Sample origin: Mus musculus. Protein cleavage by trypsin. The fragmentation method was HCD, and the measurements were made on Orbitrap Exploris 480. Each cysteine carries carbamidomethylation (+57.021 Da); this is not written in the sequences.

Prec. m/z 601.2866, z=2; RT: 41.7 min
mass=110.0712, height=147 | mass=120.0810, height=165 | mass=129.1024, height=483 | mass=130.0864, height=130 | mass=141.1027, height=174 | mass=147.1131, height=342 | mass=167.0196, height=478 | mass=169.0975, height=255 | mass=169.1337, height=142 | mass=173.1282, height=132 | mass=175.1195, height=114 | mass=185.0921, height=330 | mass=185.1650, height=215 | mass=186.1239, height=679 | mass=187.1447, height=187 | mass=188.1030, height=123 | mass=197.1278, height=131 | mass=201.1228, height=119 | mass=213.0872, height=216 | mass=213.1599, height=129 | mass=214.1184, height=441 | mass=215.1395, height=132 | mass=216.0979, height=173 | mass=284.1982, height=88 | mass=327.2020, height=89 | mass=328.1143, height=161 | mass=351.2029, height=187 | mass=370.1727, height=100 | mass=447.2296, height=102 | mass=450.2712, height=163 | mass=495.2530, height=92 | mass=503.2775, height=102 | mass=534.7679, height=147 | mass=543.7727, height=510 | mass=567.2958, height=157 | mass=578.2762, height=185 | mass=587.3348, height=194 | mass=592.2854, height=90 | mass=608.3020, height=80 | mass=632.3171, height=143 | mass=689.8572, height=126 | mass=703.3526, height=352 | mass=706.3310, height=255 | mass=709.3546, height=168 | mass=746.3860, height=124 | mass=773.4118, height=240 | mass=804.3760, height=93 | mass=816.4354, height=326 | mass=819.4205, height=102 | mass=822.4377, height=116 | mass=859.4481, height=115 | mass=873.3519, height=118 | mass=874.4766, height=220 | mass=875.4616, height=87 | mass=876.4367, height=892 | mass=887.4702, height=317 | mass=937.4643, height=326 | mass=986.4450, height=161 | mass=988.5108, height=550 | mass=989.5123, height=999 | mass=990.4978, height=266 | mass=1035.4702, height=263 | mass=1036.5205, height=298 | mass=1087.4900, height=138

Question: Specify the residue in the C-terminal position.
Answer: Lysine, symbol K.

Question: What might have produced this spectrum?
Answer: DPDTWHVGFK
Conf.: 99%

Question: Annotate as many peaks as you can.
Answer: 110.0712 -> imm(H), 120.0810 -> imm(F), 129.1024 -> y1-H2O, 130.0864 -> y1-NH3, 147.1131 -> y1, 185.0921 -> a2, 213.0872 -> b2, 328.1143 -> b3, 351.2029 -> y3, 450.2712 -> y4, 534.7679 -> y9-H2O(2+), 543.7727 -> y9(2+), 587.3348 -> y5, 592.2854 -> p-H2O(2+), 773.4118 -> y6
Probably mixed in: NVIGLQMGTNR, charge 2, m/z 601.82; its peaks: 175.1195 -> y1, 214.1184 -> b2, 327.2020 -> b3, 447.2296 -> y4, 578.2762 -> y5, 706.3310 -> y6, 819.4205 -> y7, 876.4367 -> y8